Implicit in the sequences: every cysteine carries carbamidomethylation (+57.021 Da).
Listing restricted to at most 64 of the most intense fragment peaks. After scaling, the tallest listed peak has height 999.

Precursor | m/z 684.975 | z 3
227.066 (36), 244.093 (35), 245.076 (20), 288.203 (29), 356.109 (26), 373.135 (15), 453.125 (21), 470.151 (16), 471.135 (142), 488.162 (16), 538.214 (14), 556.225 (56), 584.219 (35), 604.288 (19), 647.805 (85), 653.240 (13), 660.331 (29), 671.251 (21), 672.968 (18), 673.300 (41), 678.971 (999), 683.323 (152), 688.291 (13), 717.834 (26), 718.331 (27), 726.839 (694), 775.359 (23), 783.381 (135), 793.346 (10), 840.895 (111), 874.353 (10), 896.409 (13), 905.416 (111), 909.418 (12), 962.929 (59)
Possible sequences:
1. QDEDISASRFEDNEELR (confidence 0.99)
Formula: C83H129N25O36
Theoretical neutral mass: 2051.9032 Da
Explained intensity: 94%
Backbone bonds with an ion: 11 of 16
Order not shown by the fragments: R9-E11, N13-E15, L16-R17
Peak annotations: 227.07 (b2-NH3) | 244.09 (b2) | 245.08 (internal-DE) | 288.20 (y2) | 356.11 (b3-NH3) | 373.14 (b3) | 470.15 (b4-H2O) | 471.14 (b4-NH3) | 488.16 (b4) | 584.22 (b5-NH3) | 604.29 (y9²⁺) | 647.81 (y10²⁺) | 660.33 (y5) | 671.25 (b6-NH3) | 678.97 (parent-H2O³⁺) | 683.32 (y11²⁺) | 717.83 (y12-H2O²⁺) | 718.33 (y12-NH3²⁺) | 726.84 (y12²⁺) | 775.36 (y6) | 783.38 (y13²⁺) | 840.90 (y14²⁺) | 874.35 (b15-H2O²⁺) | 896.41 (y15-H2O²⁺) | 905.42 (y15²⁺) | 962.93 (y16²⁺)

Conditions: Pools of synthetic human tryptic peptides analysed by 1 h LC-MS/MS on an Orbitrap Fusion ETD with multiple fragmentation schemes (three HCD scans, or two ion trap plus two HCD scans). These are HCD spectra. Source: synthetic peptides.